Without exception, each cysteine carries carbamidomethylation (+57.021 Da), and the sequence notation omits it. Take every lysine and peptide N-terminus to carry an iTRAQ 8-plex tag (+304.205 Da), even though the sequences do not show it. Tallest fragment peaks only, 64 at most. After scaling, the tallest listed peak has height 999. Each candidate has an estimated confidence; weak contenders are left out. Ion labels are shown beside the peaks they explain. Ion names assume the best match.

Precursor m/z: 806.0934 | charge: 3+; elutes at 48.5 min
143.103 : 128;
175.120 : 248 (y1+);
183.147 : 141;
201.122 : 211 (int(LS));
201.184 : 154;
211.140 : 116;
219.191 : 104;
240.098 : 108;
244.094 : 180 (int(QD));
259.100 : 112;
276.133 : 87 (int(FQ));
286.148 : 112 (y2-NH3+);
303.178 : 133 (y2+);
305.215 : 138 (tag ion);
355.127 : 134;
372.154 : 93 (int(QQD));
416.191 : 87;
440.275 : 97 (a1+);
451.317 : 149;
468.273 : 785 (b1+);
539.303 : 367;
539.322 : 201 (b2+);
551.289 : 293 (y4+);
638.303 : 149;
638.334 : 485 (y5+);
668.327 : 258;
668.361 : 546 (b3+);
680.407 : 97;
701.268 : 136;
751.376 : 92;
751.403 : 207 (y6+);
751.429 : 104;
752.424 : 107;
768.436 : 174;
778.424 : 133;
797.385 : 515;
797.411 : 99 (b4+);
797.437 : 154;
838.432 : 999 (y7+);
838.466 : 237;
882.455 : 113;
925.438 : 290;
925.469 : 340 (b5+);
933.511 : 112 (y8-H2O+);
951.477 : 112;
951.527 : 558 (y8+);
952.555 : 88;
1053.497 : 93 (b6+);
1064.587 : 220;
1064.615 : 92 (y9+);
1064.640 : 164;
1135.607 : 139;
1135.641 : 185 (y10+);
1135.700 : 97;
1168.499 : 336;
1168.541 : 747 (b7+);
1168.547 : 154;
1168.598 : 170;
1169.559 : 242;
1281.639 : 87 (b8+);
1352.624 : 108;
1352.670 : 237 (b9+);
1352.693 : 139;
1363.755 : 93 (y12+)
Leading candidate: YAEEQQDLALLSISTFQR (near certain)
Chemical formula: C100[13C]7H170N27[15N]O35
Monoisotopic mass: 2415.2589 Da
Matched intensity: 55%
Bond coverage: 16 of 17
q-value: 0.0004
Precursor neutral mass: 2415.258 Da

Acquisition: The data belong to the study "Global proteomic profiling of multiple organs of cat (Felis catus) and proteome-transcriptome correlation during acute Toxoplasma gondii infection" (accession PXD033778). The sample under study is from Felis catus. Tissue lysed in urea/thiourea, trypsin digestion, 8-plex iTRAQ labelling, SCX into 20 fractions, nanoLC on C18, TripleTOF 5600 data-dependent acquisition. Recorded for this sample: time: 7 days post-infection. For digestion, trypsin was used. For these measurements the instrument was TripleTOF 5600.